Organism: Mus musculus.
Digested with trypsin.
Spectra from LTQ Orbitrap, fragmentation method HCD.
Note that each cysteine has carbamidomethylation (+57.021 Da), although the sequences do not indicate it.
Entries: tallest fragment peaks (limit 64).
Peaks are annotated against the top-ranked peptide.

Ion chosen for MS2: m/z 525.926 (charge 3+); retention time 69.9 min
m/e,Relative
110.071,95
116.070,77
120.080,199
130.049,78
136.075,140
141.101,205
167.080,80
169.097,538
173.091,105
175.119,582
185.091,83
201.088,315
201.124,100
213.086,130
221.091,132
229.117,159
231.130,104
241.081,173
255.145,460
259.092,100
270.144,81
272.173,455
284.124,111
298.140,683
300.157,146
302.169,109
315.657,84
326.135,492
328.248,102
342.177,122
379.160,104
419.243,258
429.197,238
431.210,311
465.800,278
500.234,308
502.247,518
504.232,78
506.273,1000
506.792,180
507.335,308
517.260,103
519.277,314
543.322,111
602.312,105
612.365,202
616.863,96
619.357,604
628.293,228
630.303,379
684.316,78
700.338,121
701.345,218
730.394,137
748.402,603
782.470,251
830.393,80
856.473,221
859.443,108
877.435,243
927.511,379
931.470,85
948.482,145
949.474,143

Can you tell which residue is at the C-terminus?
Arginine [R].

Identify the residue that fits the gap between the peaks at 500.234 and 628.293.
It works out to 128.059, which fits glutamine (Q) (residue mass 128.059).

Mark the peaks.
y1 = 175.119 | y2 = 272.173 | y3 = 419.243 | y4 = 506.273 | y5 = 619.357 | y6 = 748.402 | y7 = 877.435 | y8 = 948.482 | b2 = 229.117 | b3 = 300.157 | b4 = 429.197 | b5 = 500.234 | b6 = 628.293 | y2-17 = 255.145 | y6-18 = 730.394 | y7-18 = 859.443 | y11-17^2+ = 630.303 | a2 = 201.124 | internal EA-28 = 173.091 | internal EA = 201.088 | internal EE-18 = 241.081 | internal EE = 259.092 | F immonium = 120.080

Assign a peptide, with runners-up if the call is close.
1) (me2)-AEAEAQAEELSFPR (confidence 90%)

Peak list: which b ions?
b2, b3, b4, b5 and b6.

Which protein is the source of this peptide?
Pyruvate carboxylase, mitochondrial (Pc, Q05920), residues 929 to 942 (shared; other genes: 1).